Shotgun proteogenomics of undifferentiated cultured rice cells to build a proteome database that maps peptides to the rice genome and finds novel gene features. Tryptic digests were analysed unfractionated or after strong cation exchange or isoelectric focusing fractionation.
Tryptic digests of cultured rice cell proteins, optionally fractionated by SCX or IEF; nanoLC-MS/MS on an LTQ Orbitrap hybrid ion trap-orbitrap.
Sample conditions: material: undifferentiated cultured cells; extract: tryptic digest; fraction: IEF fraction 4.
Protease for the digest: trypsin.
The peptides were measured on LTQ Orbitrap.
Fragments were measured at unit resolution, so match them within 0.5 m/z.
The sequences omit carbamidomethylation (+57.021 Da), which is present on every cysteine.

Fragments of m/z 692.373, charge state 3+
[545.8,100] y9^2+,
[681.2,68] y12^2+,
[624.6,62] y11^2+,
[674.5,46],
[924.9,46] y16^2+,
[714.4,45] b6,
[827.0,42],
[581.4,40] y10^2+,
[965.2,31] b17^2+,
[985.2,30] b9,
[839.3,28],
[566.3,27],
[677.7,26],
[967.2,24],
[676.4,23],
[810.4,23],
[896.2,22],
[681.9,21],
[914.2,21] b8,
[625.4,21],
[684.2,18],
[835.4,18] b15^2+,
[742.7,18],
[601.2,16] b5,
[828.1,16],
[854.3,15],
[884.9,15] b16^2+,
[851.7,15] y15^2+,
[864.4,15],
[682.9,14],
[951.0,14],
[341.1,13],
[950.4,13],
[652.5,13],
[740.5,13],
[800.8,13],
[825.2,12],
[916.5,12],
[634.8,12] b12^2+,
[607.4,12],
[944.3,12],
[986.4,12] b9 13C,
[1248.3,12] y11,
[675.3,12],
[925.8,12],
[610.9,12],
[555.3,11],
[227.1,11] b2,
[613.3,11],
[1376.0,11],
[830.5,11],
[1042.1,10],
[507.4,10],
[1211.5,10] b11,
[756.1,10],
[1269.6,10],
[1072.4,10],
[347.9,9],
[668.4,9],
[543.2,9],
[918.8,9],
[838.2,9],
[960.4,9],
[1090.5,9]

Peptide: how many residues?
18 residues.

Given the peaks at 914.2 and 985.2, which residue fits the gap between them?
They sit 71.0 apart, and that matches alanine (A) (residue mass 71.0).

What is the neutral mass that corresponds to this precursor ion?
2074.097 Da, obtained as 3 × (m/z − 1.00728).

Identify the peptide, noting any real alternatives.
IIFLNLISAPEGIQCVCK
Confidence: very strong, 99%

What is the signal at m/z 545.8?
The signal at m/z 545.8 corresponds to y9^2+, namely the last 9 residues (PEGIQCVCK), charge 2+.